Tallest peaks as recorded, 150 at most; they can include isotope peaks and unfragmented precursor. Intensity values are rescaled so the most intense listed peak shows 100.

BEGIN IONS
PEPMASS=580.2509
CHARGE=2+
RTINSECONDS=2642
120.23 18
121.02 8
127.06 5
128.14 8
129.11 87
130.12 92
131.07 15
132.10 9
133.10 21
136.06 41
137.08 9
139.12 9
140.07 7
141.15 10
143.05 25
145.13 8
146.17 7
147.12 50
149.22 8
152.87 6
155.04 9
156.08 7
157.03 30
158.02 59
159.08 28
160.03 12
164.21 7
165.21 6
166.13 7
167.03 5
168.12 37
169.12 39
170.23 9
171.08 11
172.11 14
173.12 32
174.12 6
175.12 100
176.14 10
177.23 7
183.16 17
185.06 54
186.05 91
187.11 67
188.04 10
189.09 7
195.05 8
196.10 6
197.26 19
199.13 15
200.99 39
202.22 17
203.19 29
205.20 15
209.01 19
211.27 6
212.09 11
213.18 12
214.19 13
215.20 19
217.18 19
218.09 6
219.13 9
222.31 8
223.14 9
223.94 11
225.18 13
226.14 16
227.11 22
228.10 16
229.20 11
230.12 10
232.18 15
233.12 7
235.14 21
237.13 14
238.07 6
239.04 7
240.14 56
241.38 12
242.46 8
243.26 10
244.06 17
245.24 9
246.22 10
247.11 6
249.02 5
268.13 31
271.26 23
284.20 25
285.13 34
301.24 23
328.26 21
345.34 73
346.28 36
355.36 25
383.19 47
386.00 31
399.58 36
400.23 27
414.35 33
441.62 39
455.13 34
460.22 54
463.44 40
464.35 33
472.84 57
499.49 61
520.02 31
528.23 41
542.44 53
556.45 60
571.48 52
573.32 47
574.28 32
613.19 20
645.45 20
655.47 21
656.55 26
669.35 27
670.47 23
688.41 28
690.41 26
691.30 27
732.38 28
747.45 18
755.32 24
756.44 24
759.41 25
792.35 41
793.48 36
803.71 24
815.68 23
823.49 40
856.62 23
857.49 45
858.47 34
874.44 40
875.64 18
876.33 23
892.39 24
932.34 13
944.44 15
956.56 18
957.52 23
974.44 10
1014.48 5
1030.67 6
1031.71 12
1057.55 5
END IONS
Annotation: no assignments
Peptide: not identified
Measured neutral mass: 1158.487 Da

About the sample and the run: organism=Mycolicibacterium smegmatis. Sample details: material: whole cells; medium: Middlebrook 7H9; time: mid-exponential phase (OD600 0.8); genotype: wild type. Protease: trypsin. Acquired on Orbitrap Fusion. Low-resolution MS/MS; allow 0.5 m/z on fragment masses.